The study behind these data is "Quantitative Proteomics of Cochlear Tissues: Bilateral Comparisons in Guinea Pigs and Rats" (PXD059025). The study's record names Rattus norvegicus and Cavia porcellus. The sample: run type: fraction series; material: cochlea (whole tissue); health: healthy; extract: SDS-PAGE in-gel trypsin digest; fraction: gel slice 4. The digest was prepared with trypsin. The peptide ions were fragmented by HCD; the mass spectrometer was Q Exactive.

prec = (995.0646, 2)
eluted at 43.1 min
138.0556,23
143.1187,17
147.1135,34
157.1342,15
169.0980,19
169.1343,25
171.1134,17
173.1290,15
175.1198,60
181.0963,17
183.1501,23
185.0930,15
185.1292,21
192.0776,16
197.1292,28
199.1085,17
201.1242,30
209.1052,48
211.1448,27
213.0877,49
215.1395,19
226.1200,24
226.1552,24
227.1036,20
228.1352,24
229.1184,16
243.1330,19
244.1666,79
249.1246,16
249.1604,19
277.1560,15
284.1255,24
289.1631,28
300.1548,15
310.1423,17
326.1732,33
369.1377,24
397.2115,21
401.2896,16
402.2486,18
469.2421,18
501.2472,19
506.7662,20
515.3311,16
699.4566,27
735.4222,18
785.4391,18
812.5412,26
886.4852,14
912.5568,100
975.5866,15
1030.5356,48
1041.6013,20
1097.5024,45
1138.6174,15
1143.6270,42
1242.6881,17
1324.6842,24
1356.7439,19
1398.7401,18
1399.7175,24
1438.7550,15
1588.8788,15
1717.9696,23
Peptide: RWEISLTSGLVNLYLPK
Chance of being right: 99%
Elemental formula: C93H149N23O25
Cleavages seen: 9 of 16
Protein match: Corticosteroid-binding globulin (SERPINA6, H0W8T6)
Species: Cavia porcellus
Observed mass: 1988.115 Da
Interpreted peaks:
244.1666 → y2
1030.5356 → b9
1143.6270 → b10
147.1135 → y1
226.1552 → y2-18
506.7662 → b9-18(2+)
1356.7439 → b12
785.4391 → b6
735.4222 → b13(2+)
1242.6881 → b11
886.4852 → b7